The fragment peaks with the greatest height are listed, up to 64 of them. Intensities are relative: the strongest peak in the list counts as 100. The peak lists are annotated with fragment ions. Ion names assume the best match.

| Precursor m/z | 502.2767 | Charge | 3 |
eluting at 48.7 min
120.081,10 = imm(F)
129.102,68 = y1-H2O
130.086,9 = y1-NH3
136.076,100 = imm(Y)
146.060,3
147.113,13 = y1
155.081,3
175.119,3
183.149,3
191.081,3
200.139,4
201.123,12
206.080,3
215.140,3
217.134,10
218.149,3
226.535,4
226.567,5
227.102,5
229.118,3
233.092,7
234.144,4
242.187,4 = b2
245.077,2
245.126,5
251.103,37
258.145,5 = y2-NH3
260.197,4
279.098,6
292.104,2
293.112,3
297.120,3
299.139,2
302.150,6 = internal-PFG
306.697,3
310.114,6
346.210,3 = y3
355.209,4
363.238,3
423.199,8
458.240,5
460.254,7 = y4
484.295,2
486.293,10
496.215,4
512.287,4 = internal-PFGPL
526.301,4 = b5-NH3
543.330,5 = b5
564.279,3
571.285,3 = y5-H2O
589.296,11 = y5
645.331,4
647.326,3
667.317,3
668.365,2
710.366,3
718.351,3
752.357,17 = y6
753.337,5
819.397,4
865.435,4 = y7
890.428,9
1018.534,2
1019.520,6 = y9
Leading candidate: LKPFGPLYENAQK
Confidence in the match: 99%
Next best: none close
Modifications: none | Calculated mass: 1503.8086 Da | Error: -0.2 ppm | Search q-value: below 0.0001 | From protein: Glutamate dehydrogenase (Ferpe_1357, H9UD41) | Termini: one end was not made by the enzyme | Residues the ladder does not order: L1-K2, P3-F4, A11-Q12

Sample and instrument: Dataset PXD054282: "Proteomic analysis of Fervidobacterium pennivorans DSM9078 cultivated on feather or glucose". Sampled organism(s): Fervidobacterium pennivorans DSM 9078. Sample details: strain: DSM 9078; genome: CP003260. Proteins were digested with trypsin. The experiment used Orbitrap Exploris 480 as its mass spectrometer.